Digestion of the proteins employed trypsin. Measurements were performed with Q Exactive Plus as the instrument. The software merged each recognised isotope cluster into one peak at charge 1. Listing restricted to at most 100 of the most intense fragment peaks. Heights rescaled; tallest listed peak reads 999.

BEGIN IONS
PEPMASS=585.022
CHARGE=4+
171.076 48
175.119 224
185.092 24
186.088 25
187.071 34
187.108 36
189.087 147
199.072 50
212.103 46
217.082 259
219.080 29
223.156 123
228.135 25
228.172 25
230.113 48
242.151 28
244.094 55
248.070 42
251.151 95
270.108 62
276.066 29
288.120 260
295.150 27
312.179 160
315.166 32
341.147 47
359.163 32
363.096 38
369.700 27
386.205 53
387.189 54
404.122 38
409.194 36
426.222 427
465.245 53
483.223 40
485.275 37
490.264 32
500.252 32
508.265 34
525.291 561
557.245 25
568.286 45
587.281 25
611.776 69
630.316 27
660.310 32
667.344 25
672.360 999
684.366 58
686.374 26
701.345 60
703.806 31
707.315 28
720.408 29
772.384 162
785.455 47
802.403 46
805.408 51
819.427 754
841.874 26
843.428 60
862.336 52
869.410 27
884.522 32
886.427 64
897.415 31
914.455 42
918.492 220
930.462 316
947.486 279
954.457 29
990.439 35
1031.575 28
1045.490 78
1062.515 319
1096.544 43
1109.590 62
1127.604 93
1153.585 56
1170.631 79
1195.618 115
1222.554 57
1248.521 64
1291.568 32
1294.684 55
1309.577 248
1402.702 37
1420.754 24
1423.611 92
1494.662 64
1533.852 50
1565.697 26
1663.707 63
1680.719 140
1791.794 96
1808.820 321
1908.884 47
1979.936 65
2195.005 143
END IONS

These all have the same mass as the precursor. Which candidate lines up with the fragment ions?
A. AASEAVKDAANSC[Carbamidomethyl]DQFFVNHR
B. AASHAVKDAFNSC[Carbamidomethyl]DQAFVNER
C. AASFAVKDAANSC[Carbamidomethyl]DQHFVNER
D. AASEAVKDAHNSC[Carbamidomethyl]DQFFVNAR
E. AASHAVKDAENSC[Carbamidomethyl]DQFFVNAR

A, i.e. AASEAVKDAANSC[Carbamidomethyl]DQFFVNHR. Matching the b and y ions to the spectrum gives 23 for A, 4 for B, 4 for C, 12 for D and 4 for E.

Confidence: 0.99
Peak labels:
672.36 y5
819.43 y6
525.29 y4
426.22 y3
1808.82 y15
1062.52 y8
930.46 y7-NH3
947.49 y7
288.12 int(ASE)
217.08 int(SE)
1309.58 y10
175.12 y1
772.38 b8
312.18 y2
189.09 int(SE-CO)
2195.01 y19
1680.72 y14
1791.79 y15-NH3
1423.61 y11
1045.49 y8-NH3
611.78 y9++
1494.66 y12
1663.71 y14-NH3
270.11 int(ASE-H2O)
843.43 b9
1222.55 y9
244.09 int(DQ)
387.19 int(SEAV)
386.21 int(KDAA)
199.07 int(SE-H2O)
230.11 b3
341.15 b4-H2O
212.10 b3-H2O
802.40 y6-NH3
248.07 int(SC[Carbamidomethyl])
914.46 b10
404.12 int(C[Carbamidomethyl]DQ)
363.10 int(SC[Carbamidomethyl]D)
409.19 y3-NH3
187.07 int(DA)
508.27 y4-NH3
1291.57 y10-H2O
315.17 int(KDA)
660.31 y17+++
703.81 y11-NH3++
276.07 int(C[Carbamidomethyl]D)
954.46 y16++
295.15 y2-NH3
1565.70 y13
228.17 int(VK)
186.09 int(AN)